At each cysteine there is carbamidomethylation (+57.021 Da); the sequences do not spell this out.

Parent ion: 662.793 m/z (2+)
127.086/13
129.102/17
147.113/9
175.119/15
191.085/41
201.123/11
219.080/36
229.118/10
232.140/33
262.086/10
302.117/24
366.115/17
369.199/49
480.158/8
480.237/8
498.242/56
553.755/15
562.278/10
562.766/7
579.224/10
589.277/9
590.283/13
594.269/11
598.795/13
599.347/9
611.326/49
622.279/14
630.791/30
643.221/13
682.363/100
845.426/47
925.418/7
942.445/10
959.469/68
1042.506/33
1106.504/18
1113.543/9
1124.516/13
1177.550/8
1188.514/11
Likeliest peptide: M(+15.99)AM(+15.99)NYAIEHGR, 0.99
Mods: oxidation on M1 and oxidation on M3; Share of listed intensity explained: 81%; Bonds covered: 10 of 10; Order not fixed by the main ion series: none
Labelled peaks: [(175.12, "y1+"), (232.14, "y2+"), (369.20, "y3+"), (498.24, "y4+"), (611.33, "y5+"), (682.36, "y6+"), (845.43, "y7+"), (959.47, "y8+"), (480.24, "y8++"), (1106.50, "y9+"), (553.76, "y9++"), (1177.55, "y10+"), (589.28, "y10++"), (219.08, "b2+"), (366.12, "b3+"), (480.16, "b4+"), (643.22, "b5+"), (942.45, "y8-NH3+"), (1042.51, "y9-CH4SO+"), (1113.54, "y10-CH4SO+"), (302.12, "b3-CH4SO+"), (579.22, "b5-CH4SO+"), (191.09, "a2+"), (630.79, "prec-CH4SO++"), (262.09, "int(M(+15.99)N)")]

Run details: Conditions of this sample: organism: Metallosphaera javensis; material: whole cells; treatment: none (host monoculture). Digested with trypsin. The instrument in this experiment was Orbitrap Exploris 480; ions were fragmented by HCD.